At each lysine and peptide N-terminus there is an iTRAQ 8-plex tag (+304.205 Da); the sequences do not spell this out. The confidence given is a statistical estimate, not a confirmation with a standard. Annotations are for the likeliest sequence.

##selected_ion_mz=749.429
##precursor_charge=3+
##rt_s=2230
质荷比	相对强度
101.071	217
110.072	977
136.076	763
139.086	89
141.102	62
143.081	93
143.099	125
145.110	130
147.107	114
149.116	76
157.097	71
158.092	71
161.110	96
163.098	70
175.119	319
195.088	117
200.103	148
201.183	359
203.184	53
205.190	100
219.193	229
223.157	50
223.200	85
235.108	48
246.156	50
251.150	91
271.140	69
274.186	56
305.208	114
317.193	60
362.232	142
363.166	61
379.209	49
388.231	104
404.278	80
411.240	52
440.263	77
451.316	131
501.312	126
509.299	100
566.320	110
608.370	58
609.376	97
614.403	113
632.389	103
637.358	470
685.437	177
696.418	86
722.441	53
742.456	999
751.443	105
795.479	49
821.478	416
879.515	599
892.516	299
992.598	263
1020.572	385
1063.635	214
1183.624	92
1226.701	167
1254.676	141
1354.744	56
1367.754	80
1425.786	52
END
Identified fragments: 742.456 y8, 110.072 immonium H, 136.076 immonium Y, 879.515 y9, 637.358 b4, 821.478 b6, 1020.572 b8, 175.119 y1, 892.516 b7, 992.598 y10, 101.071 immonium Q, 1063.635 y11, 685.437 y7, 1226.701 y12, 200.103 int AQ, 362.232 b1, 1254.676 b10, 501.312 y5, 195.088 int HG, 614.403 y6, 566.320 b3, 388.231 y4, 509.299 b2, 143.081 int AA, 1183.624 b9, 251.150 int LH, 1367.754 b11, 440.263 y9(2+), 158.092 y1-17, 271.140 int AAQ, 363.166 int AQY, 317.193 y3, 1354.744 y13, 1425.786 y14, 223.157 int LH-28, 246.156 y2, 379.209 int ALHG, 235.108 int YA
Best hit: GFGALAAQYALHGALLAAAR (0.99)
Modifications: only the fixed ones; Monoisotopic mass: 2245.2638 Da; Species: Acanthochromis polyacanthus; Neutral mass: 2245.265 Da; Stretches of unproven order: L5-A6

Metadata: Derived from Acanthochromis polyacanthus. Sample conditions: material: whole brain; time: juvenile, 5 weeks old; extract: protein, tryptic peptides, SCX fractionated; mixed channels: control and elevated CO2 (short-term, long-term, inter-generational) for sensitive and tolerant parental phenotypes. The enzyme used for digestion was trypsin. The peptides were measured on Q Exactive HF.